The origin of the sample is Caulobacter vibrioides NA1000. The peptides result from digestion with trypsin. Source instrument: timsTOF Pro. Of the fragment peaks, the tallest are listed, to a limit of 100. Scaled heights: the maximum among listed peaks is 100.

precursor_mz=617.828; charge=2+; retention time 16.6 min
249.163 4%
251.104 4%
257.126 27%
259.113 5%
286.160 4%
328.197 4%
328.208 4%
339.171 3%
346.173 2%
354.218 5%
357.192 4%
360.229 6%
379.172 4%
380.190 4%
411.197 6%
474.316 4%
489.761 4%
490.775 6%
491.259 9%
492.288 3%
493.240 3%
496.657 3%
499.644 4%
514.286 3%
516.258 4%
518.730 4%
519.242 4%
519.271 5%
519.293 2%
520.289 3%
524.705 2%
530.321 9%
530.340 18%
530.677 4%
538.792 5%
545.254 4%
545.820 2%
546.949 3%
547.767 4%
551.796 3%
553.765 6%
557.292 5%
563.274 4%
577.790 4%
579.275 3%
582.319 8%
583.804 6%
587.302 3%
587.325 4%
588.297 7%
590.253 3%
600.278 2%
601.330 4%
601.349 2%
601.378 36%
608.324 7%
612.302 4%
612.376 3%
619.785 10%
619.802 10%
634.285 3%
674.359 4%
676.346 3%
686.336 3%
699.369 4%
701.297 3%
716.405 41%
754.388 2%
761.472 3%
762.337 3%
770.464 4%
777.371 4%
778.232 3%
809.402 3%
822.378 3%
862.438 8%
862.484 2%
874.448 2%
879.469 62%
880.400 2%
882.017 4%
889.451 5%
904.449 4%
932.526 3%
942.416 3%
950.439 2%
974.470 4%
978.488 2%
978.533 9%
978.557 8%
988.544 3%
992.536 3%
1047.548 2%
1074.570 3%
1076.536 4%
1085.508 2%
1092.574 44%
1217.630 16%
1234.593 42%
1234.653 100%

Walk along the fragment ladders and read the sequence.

With m/z 617.828 and charge 2+, the precursor has a neutral mass of 1233.641 Da.

y series, C-terminal residue first, counted from water plus a proton (19.018):
y 360.229: +341.211 = residues not identified by this step
y 530.340: +170.111 = a mass that would fit A + V, or G + L/I
y 601.378: +71.038 = A
y 716.405: +115.027 = D
y 879.469: +163.064 = Y
y 978.533: +99.064 = V
y 1092.574: +114.041 = N
MH+ - last y ion: 142.07 = possibly A + A

b ions: N-terminus first, starting mass one proton (1.007):
b 257.126: +256.119 = possibly Q + Q
b 634.285: +377.159 = residues not identified by this step
b 762.337: +128.052 = a mass that would fit Q, or A + G

b 762.337 plus y 530.340 differs from the neutral mass plus two protons by 57.02 = G
b 762.337 plus y 360.229 differs from the neutral mass plus two protons by 113.09 = L/I

Reading, N- to C-terminus: [142.07 Da]NVYDAGL[341.211 Da] (unresolved stretches are given as masses). Each L may be isoleucine.

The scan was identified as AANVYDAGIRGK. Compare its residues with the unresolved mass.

- AA: calculated 142.074, observed 142.07
- RGK: calculated 341.218, observed 341.211
The peptide's calculated mass is 1233.647 Da.

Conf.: very strong, 99%
Interpreted peaks: {"b3": 257.13, "b4-NH3": 339.17, "y3": 360.23, "b10++": 516.26, "y5": 530.34, "y11++": 582.32, "y6": 601.38, "b6": 634.29, "y7-NH3": 699.37, "y7": 716.41, "b8": 762.34, "y8-NH3": 862.44, "y8": 879.47, "y9": 978.53, "y10-H2O": 1074.57, "y10": 1092.57, "precursor": 1234.65}